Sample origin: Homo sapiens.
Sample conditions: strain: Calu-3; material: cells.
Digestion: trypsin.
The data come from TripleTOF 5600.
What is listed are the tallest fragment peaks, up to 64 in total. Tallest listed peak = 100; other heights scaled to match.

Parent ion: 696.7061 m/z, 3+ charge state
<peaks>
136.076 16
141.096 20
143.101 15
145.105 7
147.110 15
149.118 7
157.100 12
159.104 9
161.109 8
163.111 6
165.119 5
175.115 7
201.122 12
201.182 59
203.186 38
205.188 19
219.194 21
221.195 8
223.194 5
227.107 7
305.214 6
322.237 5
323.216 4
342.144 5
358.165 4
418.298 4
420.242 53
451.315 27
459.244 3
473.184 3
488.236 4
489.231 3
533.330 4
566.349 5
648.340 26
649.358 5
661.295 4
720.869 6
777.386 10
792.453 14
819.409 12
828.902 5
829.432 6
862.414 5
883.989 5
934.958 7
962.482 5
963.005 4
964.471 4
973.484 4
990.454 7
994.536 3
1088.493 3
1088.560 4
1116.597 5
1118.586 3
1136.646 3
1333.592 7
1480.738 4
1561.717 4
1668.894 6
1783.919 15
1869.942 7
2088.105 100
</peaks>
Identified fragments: y1 +K(+304.21) at 451.315, y2 +D at 566.349, y4 +PE at 792.453, y11 at 1668.894, b1 +(+304.21)-D at 420.242, b2 +L at 533.330, b3 +D at 648.340, b4 +E at 777.386, b11^2 at 819.409, b7-NH3 at 1116.597, internal LDE at 358.165, immonium Y at 136.076, tag ion at 305.214
Best candidate: (+304.21)-DLDELSRYPEDK(+304.21)
Chance of being right: 0.99
Runners-up: none found
Formula: C77[13C]14H146N22[15N]2O31; Calculated monoisotopic mass: 2087.0996 Da; Error: -1.5 ppm; From protein: Matrin-3 (MATR3, P43243)